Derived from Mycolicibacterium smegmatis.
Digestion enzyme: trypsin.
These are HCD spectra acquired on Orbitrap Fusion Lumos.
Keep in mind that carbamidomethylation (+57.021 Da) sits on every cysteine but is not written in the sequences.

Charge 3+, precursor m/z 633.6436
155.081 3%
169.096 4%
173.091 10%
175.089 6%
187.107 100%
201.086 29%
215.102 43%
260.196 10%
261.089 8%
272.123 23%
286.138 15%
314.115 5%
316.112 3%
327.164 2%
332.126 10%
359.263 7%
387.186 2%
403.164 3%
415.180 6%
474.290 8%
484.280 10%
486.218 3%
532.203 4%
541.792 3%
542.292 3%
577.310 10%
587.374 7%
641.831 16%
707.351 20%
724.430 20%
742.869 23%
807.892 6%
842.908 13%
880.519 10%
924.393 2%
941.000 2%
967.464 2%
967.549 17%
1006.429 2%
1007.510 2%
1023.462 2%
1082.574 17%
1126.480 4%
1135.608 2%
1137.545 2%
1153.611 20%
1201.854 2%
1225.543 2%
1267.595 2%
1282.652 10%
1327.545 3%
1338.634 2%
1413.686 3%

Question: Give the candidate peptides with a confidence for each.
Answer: DVAEAMEADSGVHLDVLK (0.99)

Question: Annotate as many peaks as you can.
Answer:
- AE-CO internal, 173.091
- a2, 187.107
- AE internal, 201.086
- b2, 215.102
- y2, 260.196
- ME internal, 261.089
- AEA internal, 272.123
- b3, 286.138
- EAM-H2O internal, 314.115
- EAD internal, 316.112
- EAM internal, 332.126
- y3, 359.263
- a4, 387.186
- AEAM internal, 403.164
- b4, 415.180
- y4, 474.290
- y9 2+, 484.280
- b5, 486.218
- y10 2+, 541.792
- y10 2+ isotope, 542.292
- y11 2+, 577.310
- y5, 587.374
- y12 2+, 641.831
- y13 2+, 707.351
- y6, 724.430
- y14 2+, 742.869
- y16 2+, 842.908
- y8, 880.519
- y9, 967.549
- y10, 1082.574
- y11-H2O, 1135.608
- y11, 1153.611
- y12, 1282.652
- y13, 1413.686

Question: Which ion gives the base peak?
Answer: The ion a2 gives the peak at m/z 187.107; it corresponds to the first 2 residues (DV), charge 1+, minus CO.

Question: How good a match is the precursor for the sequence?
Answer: Theory gives m/z 633.6437; the error is then -0.1 ppm.